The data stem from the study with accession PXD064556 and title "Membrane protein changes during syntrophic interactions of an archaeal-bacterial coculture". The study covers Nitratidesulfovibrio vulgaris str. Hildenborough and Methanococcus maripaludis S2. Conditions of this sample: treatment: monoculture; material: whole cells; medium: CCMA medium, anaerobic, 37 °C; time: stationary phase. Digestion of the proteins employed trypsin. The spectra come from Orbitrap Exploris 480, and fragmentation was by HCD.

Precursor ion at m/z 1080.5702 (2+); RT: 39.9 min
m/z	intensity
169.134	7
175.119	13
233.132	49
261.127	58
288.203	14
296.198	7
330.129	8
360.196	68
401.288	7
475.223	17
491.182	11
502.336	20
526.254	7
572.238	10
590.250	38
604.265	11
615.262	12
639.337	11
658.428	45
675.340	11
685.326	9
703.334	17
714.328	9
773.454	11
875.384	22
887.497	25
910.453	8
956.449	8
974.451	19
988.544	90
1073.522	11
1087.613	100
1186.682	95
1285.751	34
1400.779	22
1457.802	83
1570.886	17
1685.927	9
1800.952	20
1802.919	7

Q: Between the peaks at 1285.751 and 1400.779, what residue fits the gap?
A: The spacing comes out at 115.028. That corresponds to aspartate (D), residue mass 115.027.

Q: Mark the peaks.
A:
- y1 +R, 175.119
- y2 +L, 288.203
- y3 +I, 401.288
- y4 +T, 502.336
- y6 +GV, 658.428
- y7 +D, 773.454
- y8 +N, 887.497
- y9 +T, 988.544
- y10 +V, 1087.613
- y11 +V, 1186.682
- y12 +V, 1285.751
- y13 +D, 1400.779
- y14 +G, 1457.802
- y15 +L, 1570.886
- y17 +DD, 1800.952
- b2 +M[+15.9949]L, 261.127
- b3 +V, 360.196
- b4 +D, 475.223
- b5 +D, 590.250
- b6 +L, 703.334
- b8 +GD, 875.384
- b9 +V, 974.451
- b10 +V, 1073.522
- b3-CH4SO, 296.198
- b5-CH4SO, 526.254
- b5-H2O, 572.238
- b6-CH4SO, 639.337
- b6-H2O, 685.326
- b9-CH4SO, 910.453
- b9-H2O, 956.449
- a2, 233.132
- a6, 675.340
- int(VDD), 330.129

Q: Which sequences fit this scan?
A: M[+15.9949]LVDDLGDVVVTNDGVTILR
Confidence: 0.99

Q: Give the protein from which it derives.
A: Thermosome subunit (H0S71_04300, A0A7J9S155, Methanococcus maripaludis), residues 47 to 66 (shared; other genes: 3).

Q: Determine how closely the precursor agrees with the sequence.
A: The deviation from the calculated m/z of 1080.5645 is +5.3 ppm.

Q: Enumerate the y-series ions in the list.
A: y1, y2, y3, y4, y6, y7, y8, y9, y10, y11, y12, y13, y14, y15 and y17.

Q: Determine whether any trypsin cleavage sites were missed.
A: Missed sites: 0.